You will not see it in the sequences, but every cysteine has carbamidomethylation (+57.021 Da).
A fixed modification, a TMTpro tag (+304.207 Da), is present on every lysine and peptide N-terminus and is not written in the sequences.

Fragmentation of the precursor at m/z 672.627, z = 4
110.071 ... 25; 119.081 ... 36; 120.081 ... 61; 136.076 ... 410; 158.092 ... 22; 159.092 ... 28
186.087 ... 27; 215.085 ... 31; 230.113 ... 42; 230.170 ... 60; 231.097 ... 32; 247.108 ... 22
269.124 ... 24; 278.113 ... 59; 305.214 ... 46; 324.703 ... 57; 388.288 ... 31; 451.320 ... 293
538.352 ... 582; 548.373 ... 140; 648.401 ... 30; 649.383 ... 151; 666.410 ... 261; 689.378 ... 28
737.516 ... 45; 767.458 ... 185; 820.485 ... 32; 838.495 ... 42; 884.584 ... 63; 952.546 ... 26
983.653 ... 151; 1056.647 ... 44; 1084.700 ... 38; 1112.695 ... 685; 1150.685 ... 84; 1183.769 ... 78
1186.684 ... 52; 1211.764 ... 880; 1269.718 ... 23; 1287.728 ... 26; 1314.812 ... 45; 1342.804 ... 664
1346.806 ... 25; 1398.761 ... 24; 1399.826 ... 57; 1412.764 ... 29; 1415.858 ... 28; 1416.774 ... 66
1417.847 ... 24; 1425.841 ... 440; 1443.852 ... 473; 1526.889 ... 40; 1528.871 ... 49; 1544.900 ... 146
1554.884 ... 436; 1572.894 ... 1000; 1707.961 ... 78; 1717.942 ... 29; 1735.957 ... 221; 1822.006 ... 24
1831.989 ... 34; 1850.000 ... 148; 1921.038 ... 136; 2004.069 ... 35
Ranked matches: {"KFVEVMTEYNATQSK": "99%"}
Molecular formula: C102[13C]21H198N22[15N]6O35S
Backbone bonds with an ion: 14 of 14
Protein match: Syntaxin-1B (Stx1b, P61265)
Position in protein: 125-139
Organism: Rattus norvegicus
Precursor neutral mass: 2686.479 Da
Annotated peaks: imm(F) (120.081) | imm(Y) (136.076) | int(NA-CO) (158.092) | int(NA) (186.087) | int(TQ) (230.113) | int(TE) (231.097) | int(YN) (278.113) | intact tag (305.214) | y3-H2O^2 (324.703) | y1 (451.320) | y2 (538.352) | y3-H2O (648.401) | y3-NH3 (649.383) | y3 (666.410) | b1 (737.516) | y4 (767.458) | y5-H2O (820.485) | y5 (838.495) | b2 (884.584) | y6 (952.546) | b3 (983.653) | a4 (1084.700) | b4 (1112.695) | a5 (1183.769) | b5 (1211.764) | a6 (1314.812) | b6 (1342.804) | a7 (1415.858) | b7-H2O (1425.841) | b7 (1443.852) | a8 (1544.900) | b8-H2O (1554.884) | b8 (1572.894) | a9 (1707.961) | b9-H2O (1717.942) | b9 (1735.957) | a10 (1822.006) | b10-H2O (1831.989) | b10 (1850.000) | b11 (1921.038) | b12-H2O (2004.069)

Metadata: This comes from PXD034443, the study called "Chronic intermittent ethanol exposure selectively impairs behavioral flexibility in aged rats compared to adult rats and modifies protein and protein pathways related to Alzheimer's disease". Source species: Rattus norvegicus. Sample conditions: material: hippocampus; time: young adult (8 weeks old at start); tmt mix: ethanol gavage and water gavage rats; fraction: 15. Digest: trypsin. Measured on Q Exactive HF.